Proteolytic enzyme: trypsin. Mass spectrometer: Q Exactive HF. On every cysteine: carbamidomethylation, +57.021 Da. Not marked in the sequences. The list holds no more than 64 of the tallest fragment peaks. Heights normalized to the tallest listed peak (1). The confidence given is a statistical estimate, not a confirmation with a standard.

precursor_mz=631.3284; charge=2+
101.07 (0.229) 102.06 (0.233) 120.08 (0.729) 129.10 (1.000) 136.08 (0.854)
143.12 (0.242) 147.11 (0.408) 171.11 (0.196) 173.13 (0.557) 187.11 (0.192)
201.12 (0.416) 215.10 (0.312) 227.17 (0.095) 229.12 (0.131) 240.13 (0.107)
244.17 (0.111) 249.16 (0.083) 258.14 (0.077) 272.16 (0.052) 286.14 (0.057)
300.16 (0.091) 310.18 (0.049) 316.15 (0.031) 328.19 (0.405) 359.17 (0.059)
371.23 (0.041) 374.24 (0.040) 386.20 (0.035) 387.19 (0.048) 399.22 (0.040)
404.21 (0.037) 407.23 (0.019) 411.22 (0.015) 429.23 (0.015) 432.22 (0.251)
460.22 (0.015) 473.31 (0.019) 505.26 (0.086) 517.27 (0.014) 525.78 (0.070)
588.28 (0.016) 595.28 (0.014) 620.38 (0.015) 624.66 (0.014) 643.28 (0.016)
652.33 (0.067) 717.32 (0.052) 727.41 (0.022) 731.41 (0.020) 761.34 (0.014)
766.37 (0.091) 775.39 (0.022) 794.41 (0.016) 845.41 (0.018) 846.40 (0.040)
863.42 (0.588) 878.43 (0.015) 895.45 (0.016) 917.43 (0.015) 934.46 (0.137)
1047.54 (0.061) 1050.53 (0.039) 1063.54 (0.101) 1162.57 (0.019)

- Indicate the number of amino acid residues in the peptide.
  11 residues in total.

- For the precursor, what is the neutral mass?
  The m/z less the proton mass (1.00728), all multiplied by 2, is 1260.642 Da.

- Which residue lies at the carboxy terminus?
  K, that is, lysine.

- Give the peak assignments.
  101.07 imm(Q), 102.06 imm(E), 120.08 imm(F), 129.10 y1-18, 147.11 y1, 187.11 a2, 201.12 int(DL-28), 215.10 b2, 229.12 int(DL), 258.14 y2-18, 300.16 int(DLA), 310.18 b3-18, 328.19 b3, 359.17 int(PNF), 371.23 a4, 386.20 y3-18, 387.19 y3-17, 399.22 b4, 404.21 y3, 432.22 y7^2, 460.22 int(PNFT), 505.26 y4, 588.28 int(PNFTQ), 652.33 y5, 717.32 int(PNFTQE), 766.37 y6, 845.41 y7-18, 846.40 y7-17, 863.42 y7, 917.43 y8-17, 934.46 y8, 1047.54 y9, 1162.57 y10

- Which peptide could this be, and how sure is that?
  1. VDLAPNFTQEK | 99%

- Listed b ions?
  b2, b3 and b4.

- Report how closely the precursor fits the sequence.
  +5.7 ppm, based on a calculated m/z of 631.3248.

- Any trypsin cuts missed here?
  The peptide contains none.